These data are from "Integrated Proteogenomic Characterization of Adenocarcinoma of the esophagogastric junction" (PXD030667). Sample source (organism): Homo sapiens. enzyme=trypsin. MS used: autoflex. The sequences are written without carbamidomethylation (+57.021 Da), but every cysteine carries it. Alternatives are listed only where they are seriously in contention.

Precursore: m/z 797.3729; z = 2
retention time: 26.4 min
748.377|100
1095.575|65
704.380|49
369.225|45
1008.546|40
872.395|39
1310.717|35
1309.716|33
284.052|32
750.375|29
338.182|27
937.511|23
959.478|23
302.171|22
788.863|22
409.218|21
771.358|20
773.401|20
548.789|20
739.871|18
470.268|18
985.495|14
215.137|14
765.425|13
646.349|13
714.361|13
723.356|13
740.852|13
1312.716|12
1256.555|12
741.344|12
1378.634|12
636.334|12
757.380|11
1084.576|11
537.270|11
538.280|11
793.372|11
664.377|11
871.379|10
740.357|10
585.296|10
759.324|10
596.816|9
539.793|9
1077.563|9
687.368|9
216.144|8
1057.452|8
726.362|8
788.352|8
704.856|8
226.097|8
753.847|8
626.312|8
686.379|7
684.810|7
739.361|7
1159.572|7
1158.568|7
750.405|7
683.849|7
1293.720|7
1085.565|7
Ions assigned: 369.23 is y3 +PPR, 470.27 is y4 +T, 704.38 is y6 +PH, 871.38 is y7 +S(ph), 1057.45 is y8 +W, 1256.56 is y10 +AQ, 753.85 is y12^2 +HI, 338.18 is b3 +SHI, 409.22 is b4 +A, 537.27 is b5 +Q, 723.36 is b6 +W, 686.38 is y6-H2O, 773.40 is y7-H3PO4, 959.48 is y8-H3PO4, 1158.57 is y10-H3PO4, 636.33 is y11-H3PO4^2, 704.86 is y12-H3PO4^2, 748.38 is parent-H3PO4^2, 788.35 is parent-H2O^2, 788.86 is parent-NH3^2, 1159.57 is y10-H3PO4 iso1
Interpretation: SHIAQWS(ph)PHTPPR (prob. 99%)
Elemental formula: C68H101N22O21P
Calculated mass: 1592.7249 Da
Precursor error: +4.0 ppm
Intensity explained: 39%
Bonds covered: 8 of 12
From protein: Interleukin-6 receptor subunit beta (IL6ST, P40189)
Location: 661-673
Species: Homo sapiens
Residues whose order the peaks leave open: H2-I3, P8-H9, P11-R13